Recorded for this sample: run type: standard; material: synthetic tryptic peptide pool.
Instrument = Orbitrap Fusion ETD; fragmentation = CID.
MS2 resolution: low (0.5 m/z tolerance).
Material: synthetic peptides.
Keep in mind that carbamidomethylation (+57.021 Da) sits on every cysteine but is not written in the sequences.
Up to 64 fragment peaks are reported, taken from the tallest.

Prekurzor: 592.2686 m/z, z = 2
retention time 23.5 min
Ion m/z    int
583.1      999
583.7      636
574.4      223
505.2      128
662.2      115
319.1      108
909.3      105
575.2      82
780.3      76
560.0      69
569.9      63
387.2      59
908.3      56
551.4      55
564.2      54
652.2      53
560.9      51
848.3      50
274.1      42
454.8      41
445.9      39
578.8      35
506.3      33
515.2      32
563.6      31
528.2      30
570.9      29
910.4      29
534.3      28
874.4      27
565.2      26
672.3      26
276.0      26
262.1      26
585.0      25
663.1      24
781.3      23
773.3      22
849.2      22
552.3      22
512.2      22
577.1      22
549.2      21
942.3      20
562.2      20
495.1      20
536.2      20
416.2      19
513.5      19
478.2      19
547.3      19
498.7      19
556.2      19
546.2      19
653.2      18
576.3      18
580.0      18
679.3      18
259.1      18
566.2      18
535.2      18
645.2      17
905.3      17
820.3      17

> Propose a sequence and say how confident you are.
QFQQM[Oxidation]WGSR (99%)

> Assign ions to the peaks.
262.1 is y2, 276.0 is b2, 319.1 is y3, 387.2 is b3-NH3, 505.2 is y4, 506.3 is y4 13C, 515.2 is b4-NH3, 528.2 is y8^2, 583.1 is precursor-H2O^2, 652.2 is y5, 653.2 is y5 13C, 662.2 is b5-NH3, 663.1 is b5-NH3 13C, 780.3 is y6, 781.3 is y6 13C, 848.3 is b6-NH3, 849.2 is b6-NH3 13C, 908.3 is y7

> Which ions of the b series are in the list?
b2.

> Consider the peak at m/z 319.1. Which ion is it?
The peak at m/z 319.1 is the ion y3, which here means the last 3 residues (GSR), charge 1+.

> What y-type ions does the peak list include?
y2, y3, y4, y5, y6, y7 and y8.